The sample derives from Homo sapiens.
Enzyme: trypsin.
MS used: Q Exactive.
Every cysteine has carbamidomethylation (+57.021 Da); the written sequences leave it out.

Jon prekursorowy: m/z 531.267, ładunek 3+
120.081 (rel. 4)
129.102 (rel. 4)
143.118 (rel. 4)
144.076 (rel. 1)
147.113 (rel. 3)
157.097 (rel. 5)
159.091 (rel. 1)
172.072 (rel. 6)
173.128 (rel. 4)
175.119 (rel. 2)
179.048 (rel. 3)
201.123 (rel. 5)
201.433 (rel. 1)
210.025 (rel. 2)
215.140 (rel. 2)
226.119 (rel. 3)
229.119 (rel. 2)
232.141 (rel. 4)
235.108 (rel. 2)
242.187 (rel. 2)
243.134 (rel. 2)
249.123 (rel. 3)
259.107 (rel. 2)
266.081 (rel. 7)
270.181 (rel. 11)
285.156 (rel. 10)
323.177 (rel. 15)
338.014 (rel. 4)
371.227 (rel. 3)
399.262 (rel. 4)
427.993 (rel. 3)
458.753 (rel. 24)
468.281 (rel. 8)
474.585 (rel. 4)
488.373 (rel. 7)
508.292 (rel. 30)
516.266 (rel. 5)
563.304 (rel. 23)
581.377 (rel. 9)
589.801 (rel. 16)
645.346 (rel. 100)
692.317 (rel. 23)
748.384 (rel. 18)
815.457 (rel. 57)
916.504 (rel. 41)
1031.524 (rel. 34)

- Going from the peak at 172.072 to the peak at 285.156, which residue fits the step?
  Delta = 113.084; match: leucine or isoleucine (L/I) (residue mass 113.084).

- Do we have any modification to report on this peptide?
  No modification to report.

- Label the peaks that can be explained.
  y1 (175.119); y2 (232.141); y4 (508.292); y5 (645.346); y5++ (323.177); y7 (815.457); y8 (916.504); y8++ (458.753); y9 (1031.524); y9++ (516.266); y10++ (589.801); b2 (172.072); b3 (285.156); a2 (144.076); int. LE-CO (215.140); int. LE (243.134); immonium F (120.081)

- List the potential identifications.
  NGLEFDTGIHYIGR (high)

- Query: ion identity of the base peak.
  m/z 645.346 represents y5, namely the last 5 residues (HYIGR), charge 1+.

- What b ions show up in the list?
  b2 and b3.

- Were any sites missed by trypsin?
  No missed cleavages.

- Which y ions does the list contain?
  y1, y2, y4, y5, y7, y8, y9 and y10.